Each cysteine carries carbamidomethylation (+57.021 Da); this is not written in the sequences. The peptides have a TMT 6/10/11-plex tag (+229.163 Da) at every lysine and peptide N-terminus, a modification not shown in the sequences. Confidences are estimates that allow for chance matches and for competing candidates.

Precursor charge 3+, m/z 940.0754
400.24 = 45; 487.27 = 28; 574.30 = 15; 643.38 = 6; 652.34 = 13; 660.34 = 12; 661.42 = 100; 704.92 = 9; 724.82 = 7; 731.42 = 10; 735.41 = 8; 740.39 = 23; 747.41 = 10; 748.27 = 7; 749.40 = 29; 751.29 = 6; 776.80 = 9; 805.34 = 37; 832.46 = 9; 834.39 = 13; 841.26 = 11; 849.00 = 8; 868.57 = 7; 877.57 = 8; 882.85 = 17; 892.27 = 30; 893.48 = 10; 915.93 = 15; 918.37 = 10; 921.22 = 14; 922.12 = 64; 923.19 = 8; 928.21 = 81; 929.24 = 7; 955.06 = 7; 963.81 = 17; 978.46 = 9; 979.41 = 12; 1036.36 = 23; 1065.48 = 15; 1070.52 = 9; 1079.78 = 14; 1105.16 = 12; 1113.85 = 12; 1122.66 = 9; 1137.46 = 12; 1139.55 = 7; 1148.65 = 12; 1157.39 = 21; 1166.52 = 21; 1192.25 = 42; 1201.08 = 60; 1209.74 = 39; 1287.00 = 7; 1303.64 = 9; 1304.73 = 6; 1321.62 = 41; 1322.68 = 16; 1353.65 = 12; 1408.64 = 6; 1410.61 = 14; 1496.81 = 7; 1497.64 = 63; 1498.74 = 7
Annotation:
400.24  y4
487.27  y5
574.30  y6
661.42  y7
805.34  y9
979.41  y11
1137.46  y13
1321.62  y15
1408.64  y16
704.92  y16++
776.80  y18++
849.00  y20++
877.57  y21++
1209.74  y29++
660.34  b6
747.41  b7
834.39  b8
978.46  b10
1065.48  b11
1353.65  b15
1410.61  b16
1497.64  b17
749.40  b17++
841.26  b19++
963.81  b22++
1166.52  b27++
1287.00  b30++
731.42  y8-NH3
1303.64  y15-H2O
868.57  y21-H2O++
740.39  b17-H2O++
832.46  b19-H2O++
882.85  b20-H2O++
955.06  b22-H2O++
1070.52  b25-H2O++
892.27  b20++ or y10
1079.78  b25++ or y26++
1304.73  y15-H2O isotope
1498.74  b17 isotope
Interpretation: GGGGN[+0.9840]SSSSGSGSGSGSPSTGSSGSSSSPGAR
How sure: very likely
Calculated monoisotopic mass: 2817.2084 Da
Error: -1.4 ppm
Bonds covered: 20 of 31
Source protein: Aspartate-beta-hydroxylase (Asph, A0ABK0M848)
Protein's organism: Rattus norvegicus
Observed mass: 2817.204 Da

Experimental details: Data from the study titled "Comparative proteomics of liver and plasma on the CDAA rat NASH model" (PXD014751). The specimen is from Rattus norvegicus. The protein sample was treated with trypsin for digestion. How were the spectra acquired? On Orbitrap Fusion Lumos, using CID. Fragment m/z values are accurate only to about 0.5.